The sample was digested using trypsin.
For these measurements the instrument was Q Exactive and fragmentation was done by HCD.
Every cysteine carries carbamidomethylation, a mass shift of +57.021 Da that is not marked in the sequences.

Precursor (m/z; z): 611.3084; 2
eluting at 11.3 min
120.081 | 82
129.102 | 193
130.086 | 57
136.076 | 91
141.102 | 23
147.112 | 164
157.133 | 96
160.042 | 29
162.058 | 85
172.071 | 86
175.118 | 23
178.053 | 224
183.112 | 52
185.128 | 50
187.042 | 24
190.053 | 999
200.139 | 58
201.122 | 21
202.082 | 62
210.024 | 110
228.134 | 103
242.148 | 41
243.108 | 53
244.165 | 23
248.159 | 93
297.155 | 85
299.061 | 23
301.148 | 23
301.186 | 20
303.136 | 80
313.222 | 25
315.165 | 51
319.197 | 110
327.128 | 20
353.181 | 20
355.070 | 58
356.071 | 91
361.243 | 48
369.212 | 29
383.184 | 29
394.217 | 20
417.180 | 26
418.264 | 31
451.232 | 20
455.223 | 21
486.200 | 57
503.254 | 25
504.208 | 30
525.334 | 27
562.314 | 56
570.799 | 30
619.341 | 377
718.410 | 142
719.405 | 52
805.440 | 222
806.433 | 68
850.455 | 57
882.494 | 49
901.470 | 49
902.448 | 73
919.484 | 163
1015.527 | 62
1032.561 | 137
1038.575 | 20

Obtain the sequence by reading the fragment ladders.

Precursor m/z 611.3084, charge 2+, neutral mass 1220.602 Da.

y ions in order from the C-terminus, measured from water plus a proton (19.018):
y1 147.112: +128.094 = K
y2 248.159: +101.047 = T
y3 319.197: +71.038 = A
y4 418.264: +99.067 = V
y6 562.314: +144.050 = tentatively G + S, order unknown
y7 619.341: +57.027 = G
y8 718.410: +99.069 = V
y9 805.440: +87.030 = S
y10 919.484: +114.044 = N
y11 1032.561: +113.077 = L/I
Last y -> MH+ (whole peptide): 189.05 = M(+15.99) with the terminal +42.01

With a proton (1.007) as the starting point, the b ladder from the N-terminus reads:
b1 190.053: +189.046 = M(+15.99) with the terminal +42.01
b2 303.136: +113.083 = L/I
b3 417.180: +114.044 = N
b4 504.208: +87.028 = S

So far the sequence reads (+42.01)-M(+15.99)LNSVG[144.050 Da]VATK, with masses in place of the unread parts. Mass does not tell L from I, so L stands for either.

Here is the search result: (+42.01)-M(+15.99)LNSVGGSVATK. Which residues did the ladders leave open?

144.050 = GS (calculated 144.053)
Calculated mass 1220.607 Da; observed 1220.602 Da.

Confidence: 0.99
Explained peaks: 129.102 y1-H2O, 130.086 y1-NH3, 147.112 y1, 162.058 a1, 190.053 b1, 200.139 int LN-CO, 202.082 int NS, 228.134 int LN, 248.159 y2, 297.155 int LNS-H2O, 301.148 int NSV, 301.186 y3-H2O, 303.136 b2, 315.165 int LNS, 319.197 y3, 353.181 b3-CH4SO, 394.217 y9-H2O^2+, 417.180 b3, 418.264 y4, 486.200 b4-H2O, 504.208 b4, 562.314 y6, 619.341 y7, 718.410 y8, 805.440 y9, 901.470 y10-H2O, 902.448 y10-NH3, 919.484 y10, 1015.527 y11-NH3, 1032.561 y11